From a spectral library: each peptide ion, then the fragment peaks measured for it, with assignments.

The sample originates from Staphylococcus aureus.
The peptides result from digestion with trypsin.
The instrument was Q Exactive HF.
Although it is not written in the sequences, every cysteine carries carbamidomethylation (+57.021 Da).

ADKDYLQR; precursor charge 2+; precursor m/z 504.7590
<pre>
70.066   9.1
84.045   2.2 immonium Q-NH3
84.081   36.7 immonium K-NH3
86.097   44.9 immonium L/I
101.071   2.2 immonium Q
112.087   8.4 immonium R-NH3
113.071   2.6
115.087   6.9
116.071   6.9
129.103   60.8
133.097   2.6
141.066   9.6
144.066   2.3
147.113   3.5
156.113   6.8
157.109   2.5 y1-H2O
158.093   18.5 y1-NH3
159.077   6.1 a2
175.119   100.0 y1
187.072   3.7 b2
187.144   6.0
189.087   6.3
199.072   3.7
199.108   2.7
199.181   2.0
201.123   2.4
209.092   6.1
215.139   5.6
217.082   15.9
226.119   18.5
227.103   3.5
244.129   9.1 internal DK
268.140   2.1
269.124   6.5
271.177   22.2
279.098   4.7 internal DY
284.161   5.5
286.152   7.6 y2-NH3
287.135   5.1
288.204   5.1
303.178   7.7 y2
304.162   2.1
312.156   12.6
345.225   8.9
356.156   2.0
359.155   2.4 internal DKD
371.241   2.3
372.225   3.5
374.167   8.9
389.251   49.8
391.193   2.3
399.235   3.2 y3-NH3
403.214   2.5 y6-NH3^2
411.727   5.4 y6^2
416.262   10.6 y3
430.193   3.6 b4
460.253   4.8
469.241   5.7 y7^2
474.268   2.0
486.268   18.0
487.249   16.5
579.325   34.9 y4
694.352   42.0 y5
822.449   4.7 y6
</pre>
Certainty: high

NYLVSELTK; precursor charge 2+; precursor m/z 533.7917
<pre>
84.045   8.6 immonium E-H2O
84.081   18.0 immonium K-NH3
85.040   3.3
86.097   100.0 immonium L/I
87.056   8.1 a1
88.040   7.2
101.071   5.3
102.055   7.2 immonium E
110.072   14.6
120.081   18.3
129.102   21.3 y1-H2O
130.086   9.9 y1-NH3
136.076   50.5 immonium Y
138.055   5.6
146.060   8.1
147.113   17.3 y1
165.055   5.8
175.119   7.6
182.082   4.5
183.113   6.0
185.165   41.0 internal LV-CO
187.108   3.6 internal VS
187.144   3.5 internal LT-CO
191.082   3.8
197.129   4.1 internal LT-H2O
201.124   9.7
204.134   3.9
213.160   8.4 internal LV
215.139   5.6 internal LT
217.082   7.7 internal SE
217.134   4.5
226.119   6.7
229.119   5.0
230.150   3.6 y2-H2O
233.092   9.0
244.166   8.9
245.128   3.4
248.161   10.6 y2
249.160   4.5
250.119   30.9 a2
255.145   6.2
262.140   5.1
267.116   8.7
272.124   4.1
272.172   3.5
278.114   5.1 b2
298.140   5.3 internal VSE-H2O
306.160   5.7
316.150   3.5 internal VSE
324.138   3.3
330.166   4.9 internal SEL
331.125   4.5
361.245   5.6 y3
369.160   3.6
371.192   3.5
391.197   4.8 b3
500.234   3.7
547.299   4.5
577.319   8.1 y5
661.341   4.2
676.388   9.0 y6
789.473   3.3 y7
853.410   4.1
856.478   3.8
</pre>
Certainty: high

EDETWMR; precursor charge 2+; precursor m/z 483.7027
<pre>
70.066   20.7
72.081   37.6
74.061   15.5 immonium T
84.045   78.9 immonium E-H2O
84.081   61.2
86.097   100.0
88.040   11.8 immonium D
101.071   35.3
102.055   74.5 a1
104.053   35.6 immonium M
110.072   44.1
112.087   7.1 immonium R-NH3
116.071   8.2
120.081   23.1
129.066   23.2
129.102   53.1
130.050   10.3
130.065   7.2
130.086   41.1
136.076   15.5
139.050   10.3
140.071   7.6
143.118   8.8
147.113   52.0
155.082   9.5
158.093   15.9 y1-NH3
159.092   61.3 immonium W
167.082   9.0
167.093   33.9
174.070   12.9
175.119   91.7 y1
181.061   56.6
185.092   17.8
186.087   10.4
187.087   6.5
187.108   8.3
187.144   7.9
199.072   39.2
209.056   9.7
209.140   15.1
213.087   12.9
217.082   17.0 a2
227.066   41.6 b2-H2O
234.145   14.1
237.135   28.6
245.077   17.3 b2
251.138   10.8
260.139   9.5
278.153   16.1
288.134   8.7
289.133   25.2 y2-NH3
290.132   6.2
306.159   73.1 y2
333.213   7.4
336.203   8.4
351.167   7.9
369.176   8.3
470.273   10.2
475.212   6.8 y3-NH3
492.239   58.3 y3
569.339   6.9
593.287   35.1 y4
704.317   13.1 y5-H2O
722.329   13.4 y5
</pre>
Certainty: high

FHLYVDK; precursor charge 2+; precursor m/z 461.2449
<pre>
69.071   7.5
70.066   16.2
72.081   20.3 immonium V
74.061   5.6
84.045   11.7
84.081   75.4 immonium K-NH3
86.097   100.0 immonium L/I
88.040   6.5 immonium D
102.055   33.8
110.072   88.3 immonium H
120.081   71.3 immonium F
129.102   56.0 y1-H2O
130.086   48.8 y1-NH3
136.076   29.1 immonium Y
143.118   8.8
147.113   53.6 y1
155.082   20.2
156.077   6.5
158.092   8.0
166.061   32.6
171.113   12.0
173.092   45.6
173.129   5.6
175.119   26.5
201.087   20.9
201.124   15.2
207.113   4.3
209.092   5.5
212.118   30.1
213.087   6.0
213.916   4.6
221.129   14.5
223.156   22.2 internal HL-CO
224.118   5.7
226.119   15.7
235.144   10.7
244.129   7.1 y2-H2O
245.114   6.1 y2-NH3
249.160   28.3 internal LY-CO
251.150   30.4 internal HL
257.140   31.2 a2
262.140   60.4 y2
268.108   39.7
271.177   5.8
277.155   28.9 internal LY
285.135   96.6 b2
288.204   5.1
328.198   4.7
345.225   14.9
361.208   20.8 y3
378.165   5.8 internal YVD
387.711   17.6 y6^2
396.204   12.6
398.219   33.1 b3
414.213   10.5 internal HLY
492.293   13.2
513.282   4.3 internal HLYV
524.272   14.0 y4
593.339   9.6
620.340   5.3
621.342   6.9
637.355   12.1 y5
722.383   13.9
807.406   10.1
</pre>
Certainty: high